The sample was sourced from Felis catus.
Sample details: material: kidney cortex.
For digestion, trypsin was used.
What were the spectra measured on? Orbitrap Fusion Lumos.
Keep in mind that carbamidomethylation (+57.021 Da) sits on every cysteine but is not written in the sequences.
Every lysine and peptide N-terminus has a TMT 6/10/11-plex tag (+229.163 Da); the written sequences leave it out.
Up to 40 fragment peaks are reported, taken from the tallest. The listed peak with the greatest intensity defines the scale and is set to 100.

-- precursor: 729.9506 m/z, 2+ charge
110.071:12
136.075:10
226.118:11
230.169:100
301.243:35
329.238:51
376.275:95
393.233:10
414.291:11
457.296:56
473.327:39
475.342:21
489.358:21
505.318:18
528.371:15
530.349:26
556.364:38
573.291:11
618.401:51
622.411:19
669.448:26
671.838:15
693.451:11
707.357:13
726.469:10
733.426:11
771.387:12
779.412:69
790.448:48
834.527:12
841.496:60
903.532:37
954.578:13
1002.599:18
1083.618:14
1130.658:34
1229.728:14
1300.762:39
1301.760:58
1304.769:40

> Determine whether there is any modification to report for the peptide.
No, there is none to report.

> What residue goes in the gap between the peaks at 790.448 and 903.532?
The observed gap, 113.084, agrees with the residue mass of leucine or isoleucine (L/I), 113.084.

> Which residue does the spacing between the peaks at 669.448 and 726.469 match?
Here the gap is 57.021, a match for glycine (G) with its residue mass of 57.021.

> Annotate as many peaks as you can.
230.17 → whole tag
301.24 → a1
329.24 → b1
376.28 → y1
457.30 → b2
505.32 → y2
528.37 → a3
556.36 → b3
618.40 → y3
669.45 → b4
726.47 → b5
733.43 → y4
790.45 → y5
841.50 → b6
903.53 → y6
954.58 → b7
1002.60 → y7
1083.62 → b8
1130.66 → y8

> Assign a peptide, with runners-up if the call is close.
{"VQVLGDIEK": "secure, 99%"}

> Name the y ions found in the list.
y1, y2, y3, y4, y5, y6, y7 and y8.

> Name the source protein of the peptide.
Methylmalonyl-CoA mutase, mitochondrial (MMUT, A0ABI7YG47), residues 733 to 741.